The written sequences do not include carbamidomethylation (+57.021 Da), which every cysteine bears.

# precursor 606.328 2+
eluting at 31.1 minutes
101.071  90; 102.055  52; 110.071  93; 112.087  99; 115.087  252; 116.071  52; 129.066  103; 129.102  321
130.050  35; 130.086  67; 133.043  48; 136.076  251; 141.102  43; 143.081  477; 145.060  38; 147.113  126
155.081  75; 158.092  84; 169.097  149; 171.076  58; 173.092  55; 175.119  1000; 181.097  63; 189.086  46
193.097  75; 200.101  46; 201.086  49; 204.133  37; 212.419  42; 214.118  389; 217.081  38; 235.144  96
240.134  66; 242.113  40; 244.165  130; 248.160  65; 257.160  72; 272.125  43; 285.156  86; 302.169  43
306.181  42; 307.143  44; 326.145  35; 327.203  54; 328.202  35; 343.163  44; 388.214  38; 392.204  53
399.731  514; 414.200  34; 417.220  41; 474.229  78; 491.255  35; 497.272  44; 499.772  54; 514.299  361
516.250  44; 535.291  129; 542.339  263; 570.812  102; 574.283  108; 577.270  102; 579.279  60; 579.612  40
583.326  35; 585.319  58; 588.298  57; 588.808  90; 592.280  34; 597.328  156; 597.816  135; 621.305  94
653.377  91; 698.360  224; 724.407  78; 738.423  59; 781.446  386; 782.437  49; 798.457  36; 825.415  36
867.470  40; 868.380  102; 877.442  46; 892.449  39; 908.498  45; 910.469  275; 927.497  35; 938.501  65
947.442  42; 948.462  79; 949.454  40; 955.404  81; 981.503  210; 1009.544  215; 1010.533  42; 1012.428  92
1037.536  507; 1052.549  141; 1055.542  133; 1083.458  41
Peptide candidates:
1) AAAAEGARPLER - near certain
Molecular formula: C50H86N18O17; Monoisotopic mass: 1210.6418 Da; Explained intensity: 56%; Bonds covered: 8 of 11; Protein: Mannosyl-oligosaccharide glucosidase (Mogs, Q80UM7); Measured neutral mass: 1210.641 Da; Residues the ladder does not order: G6-R8, P9-L10
Peak identities: 175.119 [y1], 514.299 [y4], 798.457 [y7], 399.731 [y7^2], 927.497 [y8], 499.772 [y9^2], 535.291 [y10^2], 570.812 [y11^2], 143.081 [b2], 214.118 [b3], 285.156 [b4], 414.200 [b5], 698.360 [b8], 908.498 [b10], 1037.536 [b11], 158.092 [y1-17], 497.272 [y4-17], 653.377 [y5-17], 724.407 [y6-17], 910.469 [y8-17], 981.503 [y9-17], 491.255 [y9-17^2], 1052.549 [y10-17], 115.087 [a2], 257.160 [a4], 1009.544 [a11], 597.328 [precursor-18^2], 597.816 [precursor-17^2], 101.071 [int(GA-28)], 129.066 [int(GA)], 173.092 [int(AE-28)], 201.086 [int(AE)], 272.125 [int(AAE)], 343.163 [int(AAAE)], 102.055 [Imm-E], 112.087 [Imm-R-17]

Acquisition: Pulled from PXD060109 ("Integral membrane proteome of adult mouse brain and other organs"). Sampled organism(s): Mus musculus. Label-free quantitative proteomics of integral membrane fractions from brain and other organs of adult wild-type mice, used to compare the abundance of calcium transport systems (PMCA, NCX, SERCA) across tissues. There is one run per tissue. Sample details: genotype: wild type; material: lung; extract: integral membrane fraction (carbonate-extracted); time: adult. The peptides come from proteins digested with trypsin.